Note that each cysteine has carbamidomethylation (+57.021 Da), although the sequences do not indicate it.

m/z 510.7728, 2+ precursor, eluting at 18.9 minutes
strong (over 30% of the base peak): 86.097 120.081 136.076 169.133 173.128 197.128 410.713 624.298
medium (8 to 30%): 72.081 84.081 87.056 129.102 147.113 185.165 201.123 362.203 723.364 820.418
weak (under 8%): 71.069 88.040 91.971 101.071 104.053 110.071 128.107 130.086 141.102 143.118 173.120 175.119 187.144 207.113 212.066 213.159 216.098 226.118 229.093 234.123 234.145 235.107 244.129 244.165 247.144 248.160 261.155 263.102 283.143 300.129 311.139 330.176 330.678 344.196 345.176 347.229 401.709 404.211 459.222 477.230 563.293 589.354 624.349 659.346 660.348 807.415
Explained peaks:
m/z 147.113: y1
m/z 261.155: y2
m/z 362.203: y3
m/z 477.230: y4
m/z 624.298: y5
m/z 723.364: y6
m/z 820.418: y7
m/z 410.713: y7^2
m/z 201.123: b2
m/z 129.102: y1-18
m/z 130.086: y1-17
m/z 244.129: y2-17
m/z 344.196: y3-18
m/z 345.176: y3-17
m/z 459.222: y4-18
m/z 401.709: y7-18^2
m/z 173.128: a2
m/z 169.133: PV-28 internal
m/z 197.128: PV internal
m/z 216.098: TN internal
m/z 235.107: FD-28 internal
m/z 247.144: VF internal
m/z 263.102: FD internal
m/z 72.081: V immonium
m/z 84.081: K-17 immonium
m/z 86.097: L/I immonium
m/z 87.056: N immonium
m/z 88.040: D immonium
m/z 120.081: F immonium
Matches:
#1 SIPVFDTNK: confident
Modifications: none; Elemental formula: C46H73N11O15; Calculated monoisotopic mass: 1019.5288 Da; Precursor mass error: +2.2 ppm; Share of listed intensity explained: 76%; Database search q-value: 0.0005; Order not fixed by the main ion series: S1-I2

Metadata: Proteins were proteolysed with trypsin. MS2 spectra: HCD, acquired on Q Exactive.